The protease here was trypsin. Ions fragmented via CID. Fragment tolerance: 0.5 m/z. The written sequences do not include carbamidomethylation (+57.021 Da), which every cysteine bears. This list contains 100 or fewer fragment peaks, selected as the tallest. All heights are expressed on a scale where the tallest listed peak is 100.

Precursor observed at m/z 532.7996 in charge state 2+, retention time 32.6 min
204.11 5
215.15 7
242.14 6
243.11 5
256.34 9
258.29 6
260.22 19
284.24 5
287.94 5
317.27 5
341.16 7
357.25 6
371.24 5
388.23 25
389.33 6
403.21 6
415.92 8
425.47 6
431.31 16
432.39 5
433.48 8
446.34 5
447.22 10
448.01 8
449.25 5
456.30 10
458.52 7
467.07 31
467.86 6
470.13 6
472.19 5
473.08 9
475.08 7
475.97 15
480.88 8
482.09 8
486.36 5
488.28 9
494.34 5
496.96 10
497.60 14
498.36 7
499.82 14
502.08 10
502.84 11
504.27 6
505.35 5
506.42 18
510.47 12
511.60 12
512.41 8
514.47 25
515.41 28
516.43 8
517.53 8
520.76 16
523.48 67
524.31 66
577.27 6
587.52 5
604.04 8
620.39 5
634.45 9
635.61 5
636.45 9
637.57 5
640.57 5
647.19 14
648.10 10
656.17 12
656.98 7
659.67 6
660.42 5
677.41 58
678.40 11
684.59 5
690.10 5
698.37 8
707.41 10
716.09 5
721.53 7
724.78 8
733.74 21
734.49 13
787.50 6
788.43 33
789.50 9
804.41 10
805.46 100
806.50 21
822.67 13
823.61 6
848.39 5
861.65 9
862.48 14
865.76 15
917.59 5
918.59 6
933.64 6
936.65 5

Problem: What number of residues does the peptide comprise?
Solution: The peptide has 9 residues.

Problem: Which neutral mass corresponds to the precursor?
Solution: Computed: 1063.585 Da. Method: (m/z − 1.00728) × 2.

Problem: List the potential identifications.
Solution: MKQFVNLGK (confidence 99%)

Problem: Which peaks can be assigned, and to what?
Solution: y2 at 204.11 | b2-H2O at 242.14 | b2 at 260.22 | y3 at 317.27 | b3-NH3 at 371.24 | b3 at 388.23 | b3 iso1 at 389.33 | y4 at 431.31 | y4 iso1 at 432.39 | y8++ at 467.07 | parent-H2O++ at 523.48 | b5 at 634.45 | y6 at 677.41 | y6 iso1 at 678.40 | y7-H2O at 787.50 | y7-NH3 at 788.43 | y7-NH3 iso1 at 789.50 | y7 at 805.46 | y7 iso1 at 806.50 | b8 at 918.59 | y8 at 933.64

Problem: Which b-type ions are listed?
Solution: b2, b3, b5 and b8.

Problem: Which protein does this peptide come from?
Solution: Aldo/keto reductase family protein (NWMN_0572, A0A0H3KB88), residues 1 to 9.